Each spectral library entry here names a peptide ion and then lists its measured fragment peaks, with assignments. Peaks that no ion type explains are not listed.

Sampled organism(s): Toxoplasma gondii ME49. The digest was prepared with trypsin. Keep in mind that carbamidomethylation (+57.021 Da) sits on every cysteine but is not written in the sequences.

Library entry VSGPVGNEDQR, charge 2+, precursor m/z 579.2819
155.08: 23 (int(GP))
159.11: 9 (a2)
175.12: 17 (y1)
187.11: 11 (b2)
226.12: 7 (b3-H2O)
242.11: 6 (int(SGP))
254.15: 8 (int(GPV))
303.18: 41 (y2)
313.19: 13 (a4)
341.18: 12 (b4)
449.21: 6 (y8-NH3++)
457.72: 57 (y8++)
486.23: 46 (y9++)
529.75: 9 (y10++)
547.25: 14 (y4)
570.28: 24 (precursor-H2O++)
612.26: 8 (int(PVGNED))
661.29: 11 (y5)
701.28: 9 (y6-NH3)
718.31: 100 (y6)
817.38: 19 (y7)
855.39: 7 (b9)
914.43: 20 (y8)
971.46: 32 (y9)
1040.48: 6 (y10-H2O)
1058.49: 21 (y10)
ID confidence: confident, 99%

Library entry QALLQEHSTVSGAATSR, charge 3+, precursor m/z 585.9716
172.11: 14 (a2)
175.12: 7 (y1)
182.09: 9 (b2-H2O)
183.08: 4 (b2-NH3)
200.10: 16 (b2)
295.17: 4 (b3-H2O)
296.16: 9 (b3-NH3)
313.19: 11 (b3)
325.17: 4 (y7++)
363.20: 13 (y3)
401.72: 15 (b7-H2O++)
409.24: 8 (b4-NH3)
434.24: 26 (y4)
445.23: 17 (b8-H2O++)
505.27: 17 (y5)
528.26: 5 (y11-H2O++)
537.28: 21 (y11++)
562.29: 51 (y6)
592.79: 9 (y12-H2O++)
601.80: 10 (y12++)
631.32: 5 (y7-H2O)
649.33: 100 (y7)
656.82: 23 (y13-H2O++)
657.31: 21 (y13-NH3++)
665.36: 8 (b6-H2O)
665.82: 21 (y13++)
666.34: 4 (b6-NH3)
713.36: 6 (y14-H2O++)
722.36: 44 (y14++)
748.40: 26 (y8)
769.90: 6 (y15-H2O++)
778.91: 49 (y15++)
802.42: 4 (b7-H2O)
814.43: 17 (y16++)
849.44: 20 (y9)
936.47: 29 (y10)
991.49: 19 (b9-NH3)
1073.54: 7 (y11)
ID confidence: confident, 99%

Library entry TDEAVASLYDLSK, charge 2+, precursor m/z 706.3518
189.09: 16 (a2)
217.08: 64 (b2)
316.12: 23 (int(DEA))
346.12: 43 (b3)
399.15: 12 (b4-H2O)
417.16: 41 (b4)
462.25: 13 (y4)
516.23: 9 (b5)
625.32: 20 (y5)
697.35: 7 (precursor-H2O++)
738.40: 15 (y6)
825.43: 40 (y7)
896.47: 100 (y8)
995.54: 50 (y9)
1066.58: 29 (y10)
1195.62: 17 (y11)
ID confidence: confident, 99%

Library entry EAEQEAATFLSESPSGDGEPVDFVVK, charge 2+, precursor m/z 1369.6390
246.18: 12 (y2)
312.12: 11 (b3-H2O)
440.18: 14 (b4-H2O)
569.22: 9 (b5-H2O)
587.23: 22 (b5)
657.36: 12 (int(PVDFVV))
658.27: 13 (b6)
711.29: 14 (b7-H2O)
729.30: 25 (b7)
803.47: 35 (y7)
812.34: 29 (b8-H2O)
830.36: 27 (b8)
959.41: 21 (b9-H2O)
977.42: 11 (b9)
989.53: 27 (y9)
1072.50: 16 (b10-H2O)
1090.51: 21 (b10)
1141.05: 11 (y22++)
1161.58: 25 (y11)
1345.66: 100 (y13)
1432.70: 71 (y14)
1561.74: 16 (y15)
1648.77: 59 (y16)
ID confidence: confident, 99%